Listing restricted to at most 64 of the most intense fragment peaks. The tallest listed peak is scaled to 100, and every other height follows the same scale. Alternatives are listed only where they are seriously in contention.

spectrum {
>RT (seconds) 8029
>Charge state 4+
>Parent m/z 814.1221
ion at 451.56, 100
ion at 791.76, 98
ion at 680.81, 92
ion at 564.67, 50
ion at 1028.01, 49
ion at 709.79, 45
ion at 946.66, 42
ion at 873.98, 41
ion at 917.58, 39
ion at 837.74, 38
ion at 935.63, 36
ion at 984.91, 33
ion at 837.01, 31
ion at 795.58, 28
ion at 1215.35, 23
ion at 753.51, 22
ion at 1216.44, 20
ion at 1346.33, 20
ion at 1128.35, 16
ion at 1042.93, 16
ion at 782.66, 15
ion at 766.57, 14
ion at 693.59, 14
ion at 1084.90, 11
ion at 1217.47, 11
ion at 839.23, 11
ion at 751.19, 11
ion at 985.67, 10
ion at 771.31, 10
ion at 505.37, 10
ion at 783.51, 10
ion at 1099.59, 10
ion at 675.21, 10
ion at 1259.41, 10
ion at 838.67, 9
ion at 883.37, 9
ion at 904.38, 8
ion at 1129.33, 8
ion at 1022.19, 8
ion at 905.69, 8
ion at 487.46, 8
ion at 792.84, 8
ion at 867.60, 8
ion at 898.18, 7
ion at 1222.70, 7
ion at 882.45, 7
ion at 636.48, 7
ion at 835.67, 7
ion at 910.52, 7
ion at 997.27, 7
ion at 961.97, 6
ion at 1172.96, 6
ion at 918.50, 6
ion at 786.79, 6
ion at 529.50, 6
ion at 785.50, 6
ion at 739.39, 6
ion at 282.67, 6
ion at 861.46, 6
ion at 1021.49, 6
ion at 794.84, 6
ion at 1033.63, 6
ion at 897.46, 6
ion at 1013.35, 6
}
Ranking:
- [Acetyl]-MEDSMDMDMSPLRPQNYLFGC[Carbamidomethyl]ELK[TMTpro] | 99%
PTMs: acetylation on the N-terminus, carbamidomethylation on C21 and a TMTpro tag on K24 | Elemental formula: C132[13C]7H218N32[15N]2O45S5 | Calculated mass: 3252.4594 Da | Explained intensity: 56% | Bonds covered: 14 of 23 | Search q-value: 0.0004 | Source protein: Nucleophosmin (Npm1, Q61937) | Location: 1-24 | Order not fixed by the main ion series: M1-E2, D3-S4, P11-R13, P14-L18, G20-C21
Marked peaks:
451.56  y1
505.37  b4
529.50  y6²⁺
564.67  y2
636.48  b5
680.81  y14³⁺
693.59  y3
709.79  y15³⁺
751.19  b6
753.51  y16³⁺
782.66  b13-H2O²⁺
791.76  b13²⁺ or y17³⁺
835.67  y4-H2O
837.01  y11²⁺
882.45  b7
910.52  y5
917.58  y20³⁺
984.91  y22³⁺
997.27  b8
1033.63  b17-H2O²⁺
1128.35  b9
1172.96  b19²⁺
1215.35  b10
1216.44  b10 M+1

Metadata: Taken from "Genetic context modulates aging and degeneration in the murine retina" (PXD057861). organism=Mus musculus. Conditions of this sample: material: retina; mixed conditions: nine mouse strains at 4, 12 and 18 months, both sexes, plus pooled carrier channel. Peptides were generated by digestion with trypsin. Acquisition details: instrument Orbitrap Eclipse, fragmentation CID. The fragment scans are low resolution (about ±0.5 m/z).